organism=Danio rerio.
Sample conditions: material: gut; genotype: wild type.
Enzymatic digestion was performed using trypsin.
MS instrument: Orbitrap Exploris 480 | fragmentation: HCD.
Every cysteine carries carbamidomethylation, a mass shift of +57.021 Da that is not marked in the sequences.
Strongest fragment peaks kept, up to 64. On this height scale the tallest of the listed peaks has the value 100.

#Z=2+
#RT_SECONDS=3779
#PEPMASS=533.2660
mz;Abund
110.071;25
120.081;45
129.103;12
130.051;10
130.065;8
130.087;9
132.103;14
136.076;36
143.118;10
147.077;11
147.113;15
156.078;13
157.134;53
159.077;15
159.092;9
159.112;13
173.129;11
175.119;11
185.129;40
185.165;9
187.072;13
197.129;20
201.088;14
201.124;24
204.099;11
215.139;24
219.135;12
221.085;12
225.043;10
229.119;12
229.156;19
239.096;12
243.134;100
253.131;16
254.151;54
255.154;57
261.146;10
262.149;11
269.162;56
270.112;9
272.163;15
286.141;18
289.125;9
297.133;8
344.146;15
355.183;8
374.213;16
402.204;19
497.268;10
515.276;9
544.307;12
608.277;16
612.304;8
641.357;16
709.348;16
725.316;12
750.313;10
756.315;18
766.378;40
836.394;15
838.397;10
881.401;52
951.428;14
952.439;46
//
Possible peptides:
#1 IADGPDEVHL 0.99
Modified residues: none | Elemental formula: C46H72N12O17 | Calculated mass: 1064.5138 Da | Explained intensity: 32% | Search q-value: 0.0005 | From protein: Acyl-CoA dehydrogenase family member 11 (acad11, Q7ZVN9) | Residues: 741-750 | Order not shown by the fragments: E7-V8
Interpreted peaks:
  269.162 y2+
  157.134 a2+
  881.401 y8+
  952.439 y9+
  766.378 y7+
  185.129 b2+
  110.071 H immonium
  709.348 y6+
  272.163 a3+
  344.146 int DEV
  132.103 y1+
  497.268 y4+
  270.112 int DGP
  355.183 y6++
  612.304 y5+